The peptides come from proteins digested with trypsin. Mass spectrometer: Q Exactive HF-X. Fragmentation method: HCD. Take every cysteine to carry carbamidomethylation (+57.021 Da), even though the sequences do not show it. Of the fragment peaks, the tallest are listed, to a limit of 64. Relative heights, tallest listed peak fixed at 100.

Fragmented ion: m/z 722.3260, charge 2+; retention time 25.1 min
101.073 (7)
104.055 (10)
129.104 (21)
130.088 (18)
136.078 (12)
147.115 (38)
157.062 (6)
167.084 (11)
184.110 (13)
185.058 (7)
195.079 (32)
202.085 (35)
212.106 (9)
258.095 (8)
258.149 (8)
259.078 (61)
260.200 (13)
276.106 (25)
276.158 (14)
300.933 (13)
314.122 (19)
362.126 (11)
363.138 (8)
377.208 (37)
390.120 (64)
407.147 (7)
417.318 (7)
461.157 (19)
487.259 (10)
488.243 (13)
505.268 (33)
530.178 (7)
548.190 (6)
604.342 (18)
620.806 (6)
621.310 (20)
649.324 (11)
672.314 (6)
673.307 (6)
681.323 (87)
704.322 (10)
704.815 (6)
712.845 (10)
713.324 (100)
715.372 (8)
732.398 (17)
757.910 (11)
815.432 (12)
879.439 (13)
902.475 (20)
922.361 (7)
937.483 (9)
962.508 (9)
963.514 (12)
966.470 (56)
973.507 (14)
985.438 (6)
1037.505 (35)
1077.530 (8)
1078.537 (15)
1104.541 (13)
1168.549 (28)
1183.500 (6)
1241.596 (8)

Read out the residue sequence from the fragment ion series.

The 2+ precursor at m/z 722.3260 corresponds to a neutral mass of 1442.637 Da.

Series: y; read from: C-terminus; start: water plus a proton (19.018):
y1 147.115: +128.097 = K
y2 276.158: +129.043 = E
y3 377.208: +101.050 = T
y4 505.268: +128.060 = Q
y5 604.342: +99.074 = V
y6 732.398: +128.056 = Q
y7 879.439: +147.041 = M(+15.99)
y8 966.470: +87.031 = S
y9 1037.505: +71.035 = A
y10 1168.549: +131.044 = M
End of the y ladder to MH+: 275.10 = a gap that could be M(+15.99) + Q

b series, N-terminal residue first, counted from a proton (1.007):
b2 276.106: +275.099 = a gap that could be M(+15.99) + Q
b3 407.147: +131.041 = M

What the steps support is {275.099}MASM[+15.9949]QVQTEK; they leave the rest open.

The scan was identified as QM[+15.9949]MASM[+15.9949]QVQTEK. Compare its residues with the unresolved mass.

The gap of 275.099 is QM[+15.9949], calculated 275.094.
Calculated mass 1442.620 Da; observed 1442.637 Da.

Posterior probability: 99%
Explained peaks:
* 713.324 = prec-H2O^2
* 390.120 = b3-NH3
* 259.078 = b2-NH3
* 966.470 = y8
* 147.115 = y1
* 377.208 = y3
* 1037.505 = y9
* 505.268 = y4
* 1168.549 = y10
* 276.106 = b2
* 129.104 = y1-H2O
* 902.475 = y8-CH4SO
* 461.157 = b4-NH3
* 604.342 = y5
* 130.088 = y1-NH3
* 732.398 = y6
* 276.158 = y2
* 973.507 = y9-CH4SO
* 488.243 = y4-NH3
* 879.439 = y7
* 815.432 = y7-CH4SO
* 104.055 = imm M
* 487.259 = y4-H2O
* 212.106 = b2-CH4SO
* 258.095 = b2-H2O
* 363.138 = internal-SM[+15.9949]Q
* 258.149 = y2-H2O
* 715.372 = y6-NH3
* 922.361 = b8-NH3
* 101.073 = a1
* 407.147 = b3
* 548.190 = b5-NH3